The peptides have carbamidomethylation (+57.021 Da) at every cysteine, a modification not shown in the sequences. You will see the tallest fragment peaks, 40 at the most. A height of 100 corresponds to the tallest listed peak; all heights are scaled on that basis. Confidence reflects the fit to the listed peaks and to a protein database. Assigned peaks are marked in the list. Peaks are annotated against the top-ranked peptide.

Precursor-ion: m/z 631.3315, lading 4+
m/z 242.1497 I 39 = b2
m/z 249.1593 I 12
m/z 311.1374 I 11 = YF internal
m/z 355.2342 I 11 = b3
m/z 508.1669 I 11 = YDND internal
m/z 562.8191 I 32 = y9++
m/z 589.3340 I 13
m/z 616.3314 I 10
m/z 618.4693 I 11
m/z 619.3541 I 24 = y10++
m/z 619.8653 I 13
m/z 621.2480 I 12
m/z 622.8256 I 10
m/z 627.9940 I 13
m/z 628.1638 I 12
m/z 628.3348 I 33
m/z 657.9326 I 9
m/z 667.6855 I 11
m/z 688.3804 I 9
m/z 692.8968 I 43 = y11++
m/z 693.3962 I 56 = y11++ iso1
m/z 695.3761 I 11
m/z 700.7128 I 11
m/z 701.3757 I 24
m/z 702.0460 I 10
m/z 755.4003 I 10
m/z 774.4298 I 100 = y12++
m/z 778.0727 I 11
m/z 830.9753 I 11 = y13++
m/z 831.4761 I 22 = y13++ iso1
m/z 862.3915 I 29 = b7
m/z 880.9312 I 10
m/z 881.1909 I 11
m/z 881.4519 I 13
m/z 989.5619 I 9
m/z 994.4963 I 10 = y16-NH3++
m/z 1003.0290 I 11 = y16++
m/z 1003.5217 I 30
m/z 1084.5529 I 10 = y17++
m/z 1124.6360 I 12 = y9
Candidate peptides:
1. IQLYDNDIYFIPRNVVHQFK	90%
PTMs: none
Elemental formula: C119H176N30O31
Calculated monoisotopic mass: 2521.3118 Da
Error: -5.9 ppm

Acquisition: The sample was obtained from Homo sapiens. Experimental condition: strain: U2OS; treatment: hydroxyurea; time: 2 h; extract: His10-SUMO-2 conjugate purification (denaturing). Proteolysis was carried out with trypsin. Ion dissociation was performed by HCD.